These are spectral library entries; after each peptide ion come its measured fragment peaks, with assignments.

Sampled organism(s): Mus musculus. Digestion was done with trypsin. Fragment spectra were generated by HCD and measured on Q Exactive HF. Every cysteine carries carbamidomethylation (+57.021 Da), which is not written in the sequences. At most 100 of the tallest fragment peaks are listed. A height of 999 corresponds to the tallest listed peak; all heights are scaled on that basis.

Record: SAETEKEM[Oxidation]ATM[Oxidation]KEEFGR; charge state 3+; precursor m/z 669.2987
- 147.113 232
- 159.076 809 [b2]
- 175.119 240 [y1]
- 234.144 226
- 240.134 397
- 244.163 189
- 270.108 220 [b3-H2O]
- 288.119 330 [b3]
- 288.205 152
- 303.178 132
- 303.956 679
- 360.033 223
- 361.028 139
- 379.209 338 [y3]
- 434.224 198
- 456.712 228 [y7++]
- 460.238 211
- 487.302 179
- 508.251 354 [y4]
- 552.272 175
- 552.593 141
- 580.766 258
- 589.601 156
- 593.248 163
- 593.757 165
- 612.819 193
- 615.754 142
- 619.291 176
- 626.634 403
- 637.291 612 [y5]
- 640.293 157 [y16+++]
- 642.296 204
- 647.967 999 [precursor-CH4SO+++]
- 648.641 280
- 659.824 262
- 663.309 216
- 663.634 179
- 712.843 189 [y12-CH4SO++]
- 744.844 145 [y12++]
- 745.347 296
- 765.390 359 [y6]
- 809.370 180 [y13++]
- 827.882 221
- 848.430 295 [y7-CH4SO]
- 859.892 250 [y14++]
- 860.909 201
- 883.401 150
- 892.413 344 [y15-CH4SO++]
- 903.453 485
- 904.472 143
- 921.471 295
- 922.456 214
- 924.410 183 [y15++]
- 925.415 217
- 975.427 170
- 1049.551 162
Assignment confidence: 99%

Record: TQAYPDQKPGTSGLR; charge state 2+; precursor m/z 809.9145
- 119.082 71
- 128.394 30
- 128.406 25
- 128.506 17
- 128.517 17
- 129.102 75
- 131.117 17
- 136.075 22 [imm(Y)]
- 147.111 21
- 175.119 85 [y1]
- 195.076 49
- 200.101 13 [internal QA]
- 202.118 13 [a2]
- 207.112 18 [internal AY-CO]
- 212.101 20 [b2-H2O]
- 213.086 40 [b2-NH3]
- 225.121 16
- 230.113 471 [b2]
- 234.143 24
- 235.106 20 [internal AY]
- 239.149 20
- 240.134 36
- 242.151 33
- 244.093 12 [internal DQ]
- 257.160 17 [internal QK]
- 283.139 20 [b3-H2O]
- 284.121 29 [b3-NH3]
- 288.203 54 [y2]
- 301.150 731 [b3]
- 301.191 14
- 303.939 16
- 333.177 13
- 341.144 86 [internal PDQ]
- 348.186 28
- 357.176 12
- 363.165 14 [internal QAY]
- 376.149 14 [internal YPD]
- 391.161 14
- 419.193 15
- 429.179 20
- 432.255 23 [y4]
- 434.199 18
- 436.219 116 [a4]
- 446.203 22 [b4-H2O]
- 447.187 16 [b4-NH3]
- 447.255 16
- 452.215 24
- 463.758 27 [y9-NH3++]
- 464.212 91 [b4]
- 469.240 135 [internal PDQK]
- 472.266 24 [y9++]
- 504.213 18
- 518.294 27
- 530.289 16
- 569.807 14
- 578.309 218 [y11++]
- 583.307 18
- 590.326 17 [y6]
- 599.386 21
- 610.175 15
- 632.304 23
- 647.332 17
- 659.842 120 [y12++]
- 670.350 15 [y7-NH3]
- 676.300 16 [b6]
- 687.377 531 [y7]
- 689.401 77
- 689.911 41
- 695.366 72 [y13++]
- 695.860 46
- 746.415 33
- 750.887 12
- 765.384 25
- 774.377 16
- 779.406 15
- 781.844 13
- 783.391 13
- 791.422 24
- 792.383 40
- 795.511 47
- 801.401 22 [precursor-NH3++]
- 801.899 24 [precursor-NH3++ 13C]
- 802.341 27
- 804.364 13
- 815.472 94 [y8]
- 920.432 14
- 925.529 16 [y9-H2O]
- 926.510 46 [y9-NH3]
- 932.453 17 [b8]
- 943.531 205 [y9]
- 1058.559 69 [y10]
- 1111.591 12
- 1137.591 30 [y11-H2O]
- 1138.587 46 [y11-NH3]
- 1155.611 999 [y11]
- 1318.679 96 [y12]
- 1360.572 16
- 1377.793 18
- 1378.827 16
- 1389.715 134 [y13]
Assignment confidence: 99%

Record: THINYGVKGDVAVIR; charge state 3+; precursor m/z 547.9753
- 115.087 38
- 119.050 36
- 120.081 136
- 129.102 577
- 130.087 45
- 136.076 331 [imm(Y)]
- 141.066 115
- 143.118 288
- 147.113 71
- 157.134 84
- 159.077 140
- 167.093 45
- 171.112 121
- 175.119 234 [y1]
- 181.097 49
- 185.128 87
- 185.165 111
- 187.072 127
- 195.089 117
- 197.128 37
- 199.107 35
- 207.125 34
- 222.088 57
- 223.155 76
- 228.134 37
- 235.106 104
- 239.114 262 [b2]
- 243.129 66
- 245.076 69
- 248.161 85
- 249.124 49
- 251.151 83
- 263.103 48
- 279.170 75
- 284.197 45
- 291.653 551
- 303.214 49
- 340.182 118
- 349.182 35
- 352.198 52 [b3]
- 386.715 41
- 394.712 731
- 408.709 999
- 414.208 54
- 429.263 72 [y8++]
- 434.215 54
- 458.308 100 [y4]
- 462.265 123
- 465.252 154
- 466.248 54
- 474.761 52
- 485.246 401
- 514.291 97 [y14+++]
- 517.723 57
- 532.275 57
- 533.287 36
- 541.268 48
- 542.577 43
- 557.377 131 [y5]
- 561.335 38
- 567.785 87
- 568.292 174
- 582.298 138
- 588.842 43 [y11++]
- 590.324 56
- 599.256 70
- 603.312 109
- 603.813 157
- 610.335 51
- 620.315 62
- 631.392 87
- 645.861 55 [y12++]
- 659.850 52
- 660.352 140
- 672.788 39
- 679.333 45
- 686.324 60 [b6]
- 702.407 160 [y13++]
- 714.342 34
- 729.426 361 [y7]
- 730.298 42
- 732.439 87
- 733.397 60
- 775.333 131
- 785.391 63 [b7]
- 788.418 50
- 816.410 265
- 819.469 126
- 820.461 162
- 846.468 110
- 857.519 115 [y8]
- 874.405 135
- 948.504 56
- 949.510 67
- 1013.616 60 [y10]
- 1034.435 144
- 1064.533 49
- 1135.573 34
- 1176.670 36 [y11]
- 1197.500 46
Assignment confidence: 99%

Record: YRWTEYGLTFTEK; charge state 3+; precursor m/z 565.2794
- 119.049 67
- 120.081 224 [imm(F)]
- 129.102 260 [y1-H2O]
- 130.065 222
- 130.086 92 [y1-NH3]
- 132.081 91
- 136.076 999 [imm(Y)]
- 142.123 132
- 147.113 223 [y1]
- 159.091 293 [imm(W)]
- 170.060 157
- 171.076 47
- 171.113 42
- 175.119 141
- 183.149 43
- 187.144 302
- 193.098 51
- 197.128 121
- 199.180 46
- 201.123 82
- 204.134 70
- 207.113 81
- 215.138 181
- 219.080 44
- 221.092 48
- 221.128 70
- 223.108 73
- 227.176 47
- 229.118 47
- 240.135 46
- 247.108 42
- 249.123 86
- 251.102 56
- 258.145 73 [y2-H2O]
- 276.155 68 [y2]
- 284.161 73
- 288.204 51
- 289.134 77
- 301.187 313
- 303.143 87 [b2-NH3]
- 303.945 75
- 306.160 141
- 308.157 68
- 320.171 86 [b2]
- 377.202 208 [y3]
- 414.272 54
- 436.206 83
- 450.279 64
- 460.232 55
- 506.250 45 [b3]
- 524.271 196 [y4]
- 545.339 44
- 548.288 108
- 549.293 113
- 550.284 135
- 563.284 42
- 577.293 50
- 589.285 109 [b4-H2O]
- 604.322 55
- 607.297 146 [b4]
- 625.319 392 [y5]
- 651.842 41
- 661.367 62
- 662.375 102
- 663.372 193
- 664.364 45
- 676.357 46
- 692.315 65
- 701.427 74
- 707.894 56
- 708.348 141 [a5]
- 736.341 543 [b5]
- 738.412 106
- 739.406 46
- 764.917 52
- 777.410 61 [y7-H2O]
- 795.424 384 [y7]
- 810.431 42
- 825.433 70
- 826.440 188
- 827.429 60
- 835.398 42
- 871.409 41 [a6]
- 884.444 53
- 896.450 42
- 899.401 54 [b6]
- 904.484 47
- 911.459 78
- 912.466 225
- 913.468 794
- 928.436 70 [a7]
- 956.426 279 [b7]
- 958.483 142 [y8]
- 979.523 67
- 1013.517 80
- 1014.517 353
- 1024.494 41
- 1041.538 45
- 1069.510 68 [b8]
- 1108.562 69
Assignment confidence: 99%